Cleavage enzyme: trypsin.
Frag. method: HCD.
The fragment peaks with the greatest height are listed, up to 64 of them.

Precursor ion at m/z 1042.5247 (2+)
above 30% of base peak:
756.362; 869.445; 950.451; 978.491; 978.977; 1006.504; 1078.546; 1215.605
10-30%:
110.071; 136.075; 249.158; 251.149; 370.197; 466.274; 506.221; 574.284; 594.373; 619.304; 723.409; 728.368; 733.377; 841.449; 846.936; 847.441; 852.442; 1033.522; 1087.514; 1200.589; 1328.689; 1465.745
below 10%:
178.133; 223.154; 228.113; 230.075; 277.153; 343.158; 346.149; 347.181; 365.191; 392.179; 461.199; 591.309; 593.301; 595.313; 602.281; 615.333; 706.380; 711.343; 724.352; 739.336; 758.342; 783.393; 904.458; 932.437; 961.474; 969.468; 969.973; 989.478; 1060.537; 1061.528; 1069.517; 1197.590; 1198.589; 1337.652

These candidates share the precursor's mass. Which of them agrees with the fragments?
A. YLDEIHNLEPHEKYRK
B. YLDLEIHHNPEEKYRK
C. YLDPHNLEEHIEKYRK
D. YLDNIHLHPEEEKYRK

Candidate D: YLDNIHLHPEEEKYRK.

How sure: 99%
Annotation: 110.071 [imm H], 136.075 [imm Y], 223.154 [int IH-CO], 230.075 [int DN], 249.158 [a2], 251.149 [int IH], 277.153 [b2], 343.158 [int LDN], 365.191 [int NIH], 392.179 [b3], 466.274 [y3], 506.221 [b4], 591.309 [a5], 594.373 [y4], 602.281 [b5-NH3], 619.304 [b5], 706.380 [y5-NH3], 723.409 [y5], 728.368 [a6], 733.377 [y11++], 739.336 [b6-NH3], 756.362 [b6], 841.449 [a7], 846.936 [y13++], 847.441 [y13++ iso1], 869.445 [b7], 904.458 [y14++], 969.468 [b15++], 969.973 [b15++ iso1], 989.478 [b8-NH3], 1006.504 [b8], 1033.522 [precursor-H2O++], 1060.537 [y8-H2O], 1061.528 [y8-NH3], 1078.546 [y8], 1197.590 [y9-H2O], 1198.589 [y9-H2O iso1], 1215.605 [y9], 1328.689 [y10], 1465.745 [y11]